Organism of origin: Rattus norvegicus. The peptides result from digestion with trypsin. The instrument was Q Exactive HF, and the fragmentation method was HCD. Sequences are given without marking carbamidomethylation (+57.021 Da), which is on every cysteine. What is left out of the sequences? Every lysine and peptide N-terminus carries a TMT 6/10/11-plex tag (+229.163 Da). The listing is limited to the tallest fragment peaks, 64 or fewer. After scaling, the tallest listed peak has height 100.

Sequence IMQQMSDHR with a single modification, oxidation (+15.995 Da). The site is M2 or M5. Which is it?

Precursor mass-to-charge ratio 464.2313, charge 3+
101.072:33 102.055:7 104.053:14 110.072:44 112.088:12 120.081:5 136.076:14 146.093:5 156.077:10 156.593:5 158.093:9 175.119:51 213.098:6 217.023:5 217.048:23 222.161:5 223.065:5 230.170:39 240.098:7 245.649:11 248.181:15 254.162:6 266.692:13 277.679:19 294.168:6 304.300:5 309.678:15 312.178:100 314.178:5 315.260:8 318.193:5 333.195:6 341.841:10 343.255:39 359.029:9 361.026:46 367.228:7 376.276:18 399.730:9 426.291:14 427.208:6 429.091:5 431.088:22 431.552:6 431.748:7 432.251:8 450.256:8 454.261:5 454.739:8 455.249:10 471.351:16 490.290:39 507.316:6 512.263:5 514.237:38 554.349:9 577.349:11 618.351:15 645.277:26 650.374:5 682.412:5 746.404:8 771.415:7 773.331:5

M2 accounts for b2 at 490.290, b3 at 618.351 and y5 at 645.277, which M5 cannot do. The location is M2: IM(ox)QQMSDHR.

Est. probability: 99%
Peaks accounted for:
312.178  y2
175.119  y1
110.072  Imm-H
490.290  b2
343.255  b1
230.170  whole tag
514.237  y4
101.072  Imm-Q
645.277  y5
618.351  b3
104.053  Imm-M
426.291  b2-CH4SO
112.088  Imm-R-NH3
158.093  y1-NH3
554.349  b3-CH4SO
315.260  a1
746.404  b4
427.208  y3
294.168  y2-H2O
156.593  y2^2+
682.412  b4-CH4SO
773.331  y6